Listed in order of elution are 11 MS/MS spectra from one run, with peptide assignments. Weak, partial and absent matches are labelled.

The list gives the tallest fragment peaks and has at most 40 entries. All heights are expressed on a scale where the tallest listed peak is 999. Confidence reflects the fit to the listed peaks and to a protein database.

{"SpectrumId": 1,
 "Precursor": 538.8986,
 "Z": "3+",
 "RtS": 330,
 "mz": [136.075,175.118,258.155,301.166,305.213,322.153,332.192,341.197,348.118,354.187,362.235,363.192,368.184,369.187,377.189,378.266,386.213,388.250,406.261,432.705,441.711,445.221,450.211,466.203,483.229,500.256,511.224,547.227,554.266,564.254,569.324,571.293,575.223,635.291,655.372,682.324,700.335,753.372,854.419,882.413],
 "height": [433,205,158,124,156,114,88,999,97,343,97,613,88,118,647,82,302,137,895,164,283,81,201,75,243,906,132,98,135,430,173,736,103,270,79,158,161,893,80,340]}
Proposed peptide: (+304.21)-TYS(+79.97)DEANQM(+15.99)R
Confidence: 99%
Lower-ranked matches: -
Chemical formula: C56[13C]7H101N16[15N]2O27PS
Precursor error: +1.4 ppm
Source protein: Rab11 family-interacting protein 5 (RAB11FIP5, Q9BXF6)
Location: 305-314
Matched peaks: [(175.118, "y1 +R"), (322.153, "y2 +M(+15.99)"), (450.211, "y3 +Q"), (564.254, "y4 +N"), (635.291, "y5 +A"), (406.261, "b1 +(+304.21)-T"), (569.324, "b2 +Y"), (258.155, "y2-CH4SO"), (386.213, "y3-CH4SO"), (500.256, "y4-CH4SO"), (547.227, "y4-NH3"), (571.293, "y5-CH4SO"), (700.335, "y6-CH4SO"), (753.372, "b4-H3PO4"), (882.413, "b5-H3PO4"), (378.266, "a1"), (136.075, "imm. Y"), (305.213, "whole tag")]

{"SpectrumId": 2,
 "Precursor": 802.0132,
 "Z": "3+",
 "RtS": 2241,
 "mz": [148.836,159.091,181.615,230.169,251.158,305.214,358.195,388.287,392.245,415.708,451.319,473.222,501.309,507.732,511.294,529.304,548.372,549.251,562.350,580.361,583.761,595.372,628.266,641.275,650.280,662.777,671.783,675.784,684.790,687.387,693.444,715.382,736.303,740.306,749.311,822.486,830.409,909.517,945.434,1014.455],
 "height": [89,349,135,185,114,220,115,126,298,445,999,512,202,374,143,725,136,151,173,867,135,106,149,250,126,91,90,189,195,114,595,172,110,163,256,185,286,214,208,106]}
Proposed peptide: (+304.21)-SHWDDS(+79.97)TS(+79.97)DSELEK(+304.21)
Confidence: 75%
Lower-ranked matches: (+304.21)-SHWDDS(+79.97)T(+79.97)SDSELEK(+304.21) (15%)
Source protein: Microtubule-associated protein 1A (MAP1A, P78559)
Location: 2099-2112
Matched peaks under the best match: [(451.319, "y1 +K(+304.21)"), (580.361, "y2 +E"), (693.444, "y3 +L"), (822.486, "y4 +E"), (909.517, "y5 +S"), (392.245, "b1 +(+304.21)-S"), (529.304, "b2 +H"), (715.382, "b3 +W"), (358.195, "b3^2"), (830.409, "b4 +D"), (415.708, "b4^2"), (945.434, "b5 +D"), (473.222, "b5^2"), (562.350, "y2-H2O"), (511.294, "b2-H2O"), (1014.455, "b6-H3PO4"), (507.732, "b6-H3PO4^2"), (501.309, "a2"), (687.387, "a3"), (159.091, "imm. W"), (305.214, "whole tag")]

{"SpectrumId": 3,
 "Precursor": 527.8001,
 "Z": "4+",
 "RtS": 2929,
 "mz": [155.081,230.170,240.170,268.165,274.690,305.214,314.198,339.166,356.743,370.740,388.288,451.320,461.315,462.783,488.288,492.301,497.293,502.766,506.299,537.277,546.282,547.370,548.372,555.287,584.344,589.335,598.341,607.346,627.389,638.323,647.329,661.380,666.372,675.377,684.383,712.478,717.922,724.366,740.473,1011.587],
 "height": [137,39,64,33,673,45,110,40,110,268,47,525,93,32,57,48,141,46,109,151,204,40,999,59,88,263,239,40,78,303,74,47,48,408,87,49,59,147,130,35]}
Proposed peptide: (+304.21)-RPS(+79.97)LPSSPSPGLPK(+304.21)
Confidence: 99%
Lower-ranked matches: -
Chemical formula: C79[13C]14H157N20[15N]4O28P
Precursor error: +1.2 ppm
Source protein: Transforming growth factor beta-1-induced transcript 1 protein (TGFB1I1, O43294)
Location: 135-148
Matched peaks: [(451.320, "y1 +K(+304.21)"), (548.372, "y2 +P"), (274.690, "y2^2"), (461.315, "b1 +(+304.21)-R"), (555.287, "b7^2"), (647.329, "b9^2 +PS"), (724.366, "b11^2 +PG"), (627.389, "b3-H3PO4"), (314.198, "b3-H3PO4^2"), (740.473, "b4-H3PO4"), (370.740, "b4-H3PO4^2"), (462.783, "b6-H3PO4^2"), (502.766, "b6-H2O^2"), (1011.587, "b7-H3PO4"), (506.299, "b7-H3PO4^2"), (546.282, "b7-H2O^2"), (598.341, "b9-H3PO4^2"), (638.323, "b9-H2O^2"), (675.377, "b11-H3PO4^2"), (155.081, "int. PG"), (268.165, "int. PGL"), (339.166, "int. PSPG"), (305.214, "whole tag")]

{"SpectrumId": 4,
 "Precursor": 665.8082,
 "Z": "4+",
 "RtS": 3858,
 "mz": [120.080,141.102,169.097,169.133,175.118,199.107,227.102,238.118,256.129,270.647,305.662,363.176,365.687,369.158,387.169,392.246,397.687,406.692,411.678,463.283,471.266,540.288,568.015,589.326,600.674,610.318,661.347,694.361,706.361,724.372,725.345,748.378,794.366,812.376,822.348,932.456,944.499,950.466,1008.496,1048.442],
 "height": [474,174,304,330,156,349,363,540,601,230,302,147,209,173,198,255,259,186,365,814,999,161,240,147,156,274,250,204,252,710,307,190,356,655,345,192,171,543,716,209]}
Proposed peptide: (+304.21)-SAM(+15.99)DSPVPASMFAPEPSS(+79.97)PGAAR
Confidence: 99%
Lower-ranked matches: -
Chemical formula: C104[13C]7H176N27[15N]2O40PS2
Precursor error: +2.0 ppm
Source protein: GTP-binding protein 1 (GTPBP1, O00178)
Location: 8-30
Matched peaks: [(175.118, "y1 +R"), (471.266, "y5"), (822.348, "y8 +PSS(+79.97)"), (411.678, "y8^2"), (1048.442, "y10 +PE"), (392.246, "b1 +(+304.21)-S"), (463.283, "b2 +A"), (610.318, "b3 +M(+15.99)"), (725.345, "b4 +D"), (812.376, "b5 +S"), (1008.496, "b7 +PV"), (540.288, "y6-H3PO4"), (270.647, "y6-H3PO4^2"), (724.372, "y8-H3PO4"), (950.466, "y10-H3PO4"), (661.347, "b4-CH4SO"), (748.378, "b5-CH4SO"), (794.366, "b5-H2O"), (944.499, "b7-CH4SO"), (141.102, "int. PA-CO"), (169.097, "int. PA"), (199.107, "int. PE-CO"), (227.102, "int. PE"), (238.118, "int. PAS-H2O"), (256.129, "int. PAS"), (387.169, "int. PASM"), (120.080, "imm. F")]

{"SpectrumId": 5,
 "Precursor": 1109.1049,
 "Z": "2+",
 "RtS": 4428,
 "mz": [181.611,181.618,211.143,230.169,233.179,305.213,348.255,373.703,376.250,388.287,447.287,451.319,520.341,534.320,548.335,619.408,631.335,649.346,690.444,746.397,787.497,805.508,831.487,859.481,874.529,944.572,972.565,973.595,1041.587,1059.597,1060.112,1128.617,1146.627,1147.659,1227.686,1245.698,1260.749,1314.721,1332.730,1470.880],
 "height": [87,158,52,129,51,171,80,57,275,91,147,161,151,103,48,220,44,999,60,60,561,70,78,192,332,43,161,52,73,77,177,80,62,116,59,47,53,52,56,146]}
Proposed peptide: (+304.21)-AASDPLLSSVSPAVS(+79.97)K(+304.21)
Confidence: 99%
Lower-ranked matches: -
Chemical formula: C82[13C]14H164N19[15N]4O33P
Precursor error: +0.1 ppm
Source protein: Transcription factor E3 (TFE3, P19532)
Location: 546-561
Matched peaks: [(451.319, "y1 +K(+304.21)"), (376.250, "b1 +(+304.21)-A"), (447.287, "b2 +A"), (534.320, "b3 +S"), (649.346, "b4 +D"), (746.397, "b5 +P"), (859.481, "b6 +L"), (972.565, "b7 +L"), (1059.597, "b8 +S"), (1146.627, "b9 +S"), (1245.698, "b10 +V"), (1332.730, "b11 +S"), (520.341, "y2-H3PO4"), (619.408, "y3-H3PO4"), (690.444, "y4-H3PO4"), (787.497, "y5-H3PO4"), (874.529, "y6-H3PO4"), (973.595, "y7-H3PO4"), (1147.659, "y9-H3PO4"), (1260.749, "y10-H3PO4"), (1470.880, "y12-H3PO4"), (631.335, "b4-H2O"), (1041.587, "b8-H2O"), (1128.617, "b9-H2O"), (1227.686, "b10-H2O"), (1314.721, "b11-H2O"), (348.255, "a1"), (831.487, "a6"), (944.572, "a7"), (1060.112, "parent-H3PO4^2"), (211.143, "int. PL"), (305.213, "whole tag")]

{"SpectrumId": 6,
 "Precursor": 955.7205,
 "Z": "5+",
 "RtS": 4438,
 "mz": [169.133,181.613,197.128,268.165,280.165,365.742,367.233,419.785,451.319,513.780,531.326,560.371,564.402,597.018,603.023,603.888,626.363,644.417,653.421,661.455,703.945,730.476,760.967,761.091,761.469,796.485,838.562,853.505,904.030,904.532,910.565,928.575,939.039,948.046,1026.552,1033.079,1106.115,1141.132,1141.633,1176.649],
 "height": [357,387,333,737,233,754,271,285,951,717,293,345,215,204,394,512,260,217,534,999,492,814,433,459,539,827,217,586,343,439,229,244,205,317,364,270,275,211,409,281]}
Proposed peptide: (+304.21)-TK(+304.21)PLASVTNANTSSTQAAPVAVTTPTVSSGQATPTS(+79.97)PIK(+304.21)
Confidence: 90%
Lower-ranked matches: -
Chemical formula: C185[13C]21H349N48[15N]6O71P
Precursor error: +0.8 ppm
Source protein: Protein phosphatase 1 regulatory subunit 12A (PPP1R12A, O14974)
Location: 374-412
Matched peaks: [(451.319, "y1 +K(+304.21)"), (564.402, "y2 +I"), (661.455, "y3 +P"), (1026.552, "y6 +PTS(+79.97)"), (513.780, "y6^2"), (838.562, "b2 +(+304.21)-TK(+304.21)"), (419.785, "b2^2"), (560.371, "b5^2 +PLA"), (603.888, "b6^2 +S"), (653.421, "b7^2 +V"), (703.945, "b8^2 +T"), (760.967, "b9^2 +N"), (796.485, "b10^2 +A"), (853.505, "b11^2 +N"), (904.030, "b12^2 +T"), (1141.132, "b17^2"), (1176.649, "b18^2 +A"), (730.476, "y4-H3PO4"), (365.742, "y4-H3PO4^2"), (928.575, "y6-H3PO4"), (644.417, "b7-H2O^2"), (939.039, "b13-NH3^2"), (1033.079, "b15-NH3^2"), (169.133, "int. PV-CO"), (197.128, "int. PV"), (268.165, "int. APV"), (367.233, "int. PVAV"), (761.469, "b9^2 isotope"), (904.532, "b12^2 isotope"), (1141.633, "b17^2 isotope")]

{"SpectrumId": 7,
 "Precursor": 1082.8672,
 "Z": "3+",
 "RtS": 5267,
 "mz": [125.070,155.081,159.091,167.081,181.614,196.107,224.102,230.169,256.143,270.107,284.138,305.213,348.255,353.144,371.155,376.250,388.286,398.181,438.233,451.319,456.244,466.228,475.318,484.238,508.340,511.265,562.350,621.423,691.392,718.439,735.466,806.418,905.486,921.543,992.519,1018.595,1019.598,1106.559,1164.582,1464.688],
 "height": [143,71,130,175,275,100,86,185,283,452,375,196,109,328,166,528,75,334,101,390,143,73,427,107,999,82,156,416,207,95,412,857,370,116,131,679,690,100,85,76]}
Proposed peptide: (+304.21)-AVSEDVSNGSSGS(+79.97)PSPGDTLPWNLGK(+304.21)
Confidence: 35%
Lower-ranked matches: (+304.21)-AVSEDVSNGSSGSPS(+79.97)PGDTLPWNLGK(+304.21) (35%); (+304.21)-AVSEDVSNGS(+79.97)SGSPSPGDTLPWNLGK(+304.21) (15%); (+304.21)-AVSEDVSNGSS(+79.97)GSPSPGDTLPWNLGK(+304.21) (10%)
Matched peaks under the best match: [(451.319, "y1 +K(+304.21)"), (508.340, "y2 +G"), (621.423, "y3 +L"), (735.466, "y4 +N"), (921.543, "y5 +W"), (1018.595, "y6 +P"), (376.250, "b1 +(+304.21)-A"), (475.318, "b2 +V"), (562.350, "b3 +S"), (691.392, "b4 +E"), (806.418, "b5 +D"), (905.486, "b6 +V"), (992.519, "b7 +S"), (1106.559, "b8 +N"), (718.439, "y4-NH3"), (348.255, "a1"), (155.081, "int. PG"), (256.143, "int. PW-CO"), (270.107, "int. PGD"), (284.138, "int. PW"), (371.155, "int. PGDT"), (398.181, "int. PWN"), (484.238, "int. PGDTL"), (511.265, "int. LPWN"), (159.091, "imm. W"), (305.213, "whole tag"), (1019.598, "y6 isotope")]

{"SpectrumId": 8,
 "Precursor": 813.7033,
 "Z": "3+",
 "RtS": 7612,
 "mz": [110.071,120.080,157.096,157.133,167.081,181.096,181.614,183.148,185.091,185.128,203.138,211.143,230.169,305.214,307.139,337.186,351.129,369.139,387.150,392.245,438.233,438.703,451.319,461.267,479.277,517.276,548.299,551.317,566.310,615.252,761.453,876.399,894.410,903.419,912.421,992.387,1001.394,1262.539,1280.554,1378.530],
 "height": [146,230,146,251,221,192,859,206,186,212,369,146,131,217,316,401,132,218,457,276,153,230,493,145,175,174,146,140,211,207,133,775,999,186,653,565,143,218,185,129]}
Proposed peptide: (+304.21)-SSSSS(+79.97)GDPSSDPLGS(+79.97)PTLLAL
Confidence: 35%
Lower-ranked matches: (+304.21)-SSSS(+79.97)SGDPSSDPLGS(+79.97)PTLLAL (30%); (+304.21)-SSSSS(+79.97)GDPSSDPLGSPT(+79.97)LLAL (5%); (+304.21)-SSSS(+79.97)SGDPSSDPLGSPT(+79.97)LLAL (5%)
Matched peaks under the best match: [(203.138, "y2 +AL"), (392.245, "b1 +(+304.21)-S"), (479.277, "b2 +S"), (566.310, "b3 +S"), (992.387, "b7"), (1378.530, "b11"), (185.128, "y2-H2O"), (461.267, "b2-H2O"), (548.299, "b3-H2O"), (894.410, "b7-H3PO4"), (1280.554, "b11-H3PO4"), (387.150, "int. DPSS"), (305.214, "whole tag")]

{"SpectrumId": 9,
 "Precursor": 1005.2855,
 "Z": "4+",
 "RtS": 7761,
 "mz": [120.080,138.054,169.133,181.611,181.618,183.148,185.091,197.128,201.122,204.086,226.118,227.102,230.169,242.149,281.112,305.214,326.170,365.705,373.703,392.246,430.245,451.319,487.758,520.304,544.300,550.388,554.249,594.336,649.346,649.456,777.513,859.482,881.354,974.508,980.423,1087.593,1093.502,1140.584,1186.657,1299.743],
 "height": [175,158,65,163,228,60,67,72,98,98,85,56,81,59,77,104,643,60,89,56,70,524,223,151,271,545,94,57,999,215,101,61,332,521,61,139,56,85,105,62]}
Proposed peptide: (+304.21)-SQEPLDLVLVPDDC(+57.02)RPGT(+79.97)PPSDLIEIQVVK(+304.21)
Confidence: 65%
Lower-ranked matches: (+304.21)-SQEPLDLVLVPDDC(+57.02)RPGTPPS(+79.97)DLIEIQVVK(+304.21) (25%)
Source protein: Zinc finger protein 784 (ZNF784, Q8NCA9)
Location: 20-49
Matched peaks under the best match: [(451.319, "y1 +K(+304.21)"), (550.388, "y2 +V"), (649.456, "y3 +V"), (777.513, "y4 +Q"), (392.246, "b1 +(+304.21)-S"), (520.304, "b2 +Q"), (649.346, "b3 +E"), (859.482, "b5 +PL"), (974.508, "b6 +D"), (1087.593, "b7 +L"), (1186.657, "b8 +V"), (1299.743, "b9 +L"), (169.133, "int. VP-CO"), (185.091, "int. PS"), (197.128, "int. VP"), (227.102, "int. EP"), (242.149, "int. IQ"), (326.170, "int. PLD"), (305.214, "whole tag")]

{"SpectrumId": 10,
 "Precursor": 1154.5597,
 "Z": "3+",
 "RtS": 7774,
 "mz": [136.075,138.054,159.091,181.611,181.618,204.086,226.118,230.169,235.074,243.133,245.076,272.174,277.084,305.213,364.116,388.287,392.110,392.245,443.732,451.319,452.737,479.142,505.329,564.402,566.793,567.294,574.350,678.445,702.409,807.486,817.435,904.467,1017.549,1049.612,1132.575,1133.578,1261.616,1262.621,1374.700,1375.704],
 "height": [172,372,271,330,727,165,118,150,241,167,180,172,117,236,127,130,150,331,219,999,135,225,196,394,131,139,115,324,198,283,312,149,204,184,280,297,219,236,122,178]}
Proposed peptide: (+304.21)-SIS(+79.97)QDSLDELSM(+15.99)EDYWIELENIK(+304.21)
Confidence: 95%
Lower-ranked matches: -
Chemical formula: C136[13C]14H236N29[15N]4O55PS
Precursor error: +2.3 ppm
Source protein: Rho GTPase-activating protein 18 (ARHGAP18, Q8N392)
Location: 64-86
Matched peaks: [(451.319, "y1 +K(+304.21)"), (564.402, "y2 +I"), (678.445, "y3 +N"), (807.486, "y4 +E"), (1049.612, "y6 +EL"), (392.245, "b1 +(+304.21)-S"), (505.329, "b2 +I"), (574.350, "b3-H3PO4"), (702.409, "b4-H3PO4"), (817.435, "b5-H3PO4"), (904.467, "b6-H3PO4"), (1017.549, "b7-H3PO4"), (1132.575, "b8-H3PO4"), (1261.616, "b9-H3PO4"), (1374.700, "b10-H3PO4"), (235.074, "int. SM(+15.99)"), (243.133, "int. EL"), (245.076, "int. DE"), (277.084, "int. M(+15.99)E"), (364.116, "int. SM(+15.99)E"), (392.110, "int. M(+15.99)ED"), (479.142, "int. SM(+15.99)ED"), (136.075, "imm. Y"), (159.091, "imm. W"), (305.213, "whole tag"), (1133.578, "b8-H3PO4 isotope"), (1262.621, "b9-H3PO4 isotope"), (1375.704, "b10-H3PO4 isotope")]

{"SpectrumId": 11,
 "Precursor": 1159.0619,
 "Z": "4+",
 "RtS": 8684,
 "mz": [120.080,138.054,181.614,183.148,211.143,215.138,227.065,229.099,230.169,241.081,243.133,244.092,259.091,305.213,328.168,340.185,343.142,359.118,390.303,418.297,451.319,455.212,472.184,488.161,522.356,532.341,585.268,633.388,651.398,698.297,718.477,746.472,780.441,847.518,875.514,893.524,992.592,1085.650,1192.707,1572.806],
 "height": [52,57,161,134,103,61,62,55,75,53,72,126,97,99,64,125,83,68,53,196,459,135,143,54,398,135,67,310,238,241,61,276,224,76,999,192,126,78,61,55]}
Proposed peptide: (+304.21)-LNTLEPLEDQDLPMNELDES(+79.97)EEEEMITVVLEEAK(+304.21)
Confidence: 85%
Lower-ranked matches: -
Chemical formula: C183[13C]14H321N40[15N]4O76PS2
Precursor error: +1.1 ppm
Source protein: Protein LTV1 homolog (LTV1, Q96GA3)
Location: 312-345
Matched peaks: [(451.319, "y1 +K(+304.21)"), (522.356, "y2 +A"), (651.398, "y3 +E"), (780.441, "y4 +E"), (893.524, "y5 +L"), (992.592, "y6 +V"), (1192.707, "y8 +TV"), (418.297, "b1 +(+304.21)-L"), (532.341, "b2 +N"), (633.388, "b3 +T"), (746.472, "b4 +L"), (875.514, "b5 +E"), (1085.650, "b7 +PL"), (1572.806, "b11"), (390.303, "a1"), (718.477, "a4"), (847.518, "a5"), (183.148, "int. PL-CO"), (211.143, "int. PL"), (215.138, "int. TL"), (229.099, "int. PM"), (241.081, "int. EE-H2O"), (243.133, "int. LE"), (244.092, "int. DQ"), (259.091, "int. EE"), (340.185, "int. LEP"), (343.142, "int. PMN"), (359.118, "int. DQD"), (455.212, "int. PLED"), (472.184, "int. PMNE"), (488.161, "int. EDQD"), (585.268, "int. PMNEL"), (698.297, "int. PLEDQD"), (305.213, "whole tag")]

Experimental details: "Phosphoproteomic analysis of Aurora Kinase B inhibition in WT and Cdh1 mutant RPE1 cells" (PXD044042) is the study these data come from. Sample: Homo sapiens. Sample details: strain: RPE1; material: cells; tmt mix: wild type and Cdh1 mutant, barasertib and untreated. Protease used: trypsin. The instrument was Orbitrap Eclipse, and the fragmentation method was HCD.